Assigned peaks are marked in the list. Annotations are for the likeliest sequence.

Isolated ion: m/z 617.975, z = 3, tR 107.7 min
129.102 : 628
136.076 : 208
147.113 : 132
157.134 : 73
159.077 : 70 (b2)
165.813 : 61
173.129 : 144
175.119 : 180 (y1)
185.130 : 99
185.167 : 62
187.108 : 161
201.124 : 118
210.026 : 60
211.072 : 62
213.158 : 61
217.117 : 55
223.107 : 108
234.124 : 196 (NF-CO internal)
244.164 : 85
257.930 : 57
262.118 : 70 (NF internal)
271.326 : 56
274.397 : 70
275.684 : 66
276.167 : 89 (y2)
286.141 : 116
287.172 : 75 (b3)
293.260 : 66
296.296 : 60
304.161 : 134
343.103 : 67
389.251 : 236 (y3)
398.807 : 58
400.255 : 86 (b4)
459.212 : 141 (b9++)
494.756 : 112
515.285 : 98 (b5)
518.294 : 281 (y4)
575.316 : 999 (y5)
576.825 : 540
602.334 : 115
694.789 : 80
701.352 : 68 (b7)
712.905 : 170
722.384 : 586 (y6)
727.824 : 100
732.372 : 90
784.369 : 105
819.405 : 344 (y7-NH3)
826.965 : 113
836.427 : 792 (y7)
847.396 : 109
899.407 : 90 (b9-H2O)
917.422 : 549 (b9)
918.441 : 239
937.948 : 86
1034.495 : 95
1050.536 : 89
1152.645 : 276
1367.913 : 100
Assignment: ASKIDEGTDVNFGELTR, probability 99%
Modifications: none
Formula: C78H126N22O30
Calculated mass: 1850.9010 Da
Share of listed intensity explained: 48%
Cleavages seen: 13 of 16
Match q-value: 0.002
Termini: one end was not made by the enzyme
Residues the ladder does not order: A1-S2, E6-G7, T8-D9

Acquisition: The sample analysed here came from Staphylococcus aureus. The proteins underwent trypsin digestion.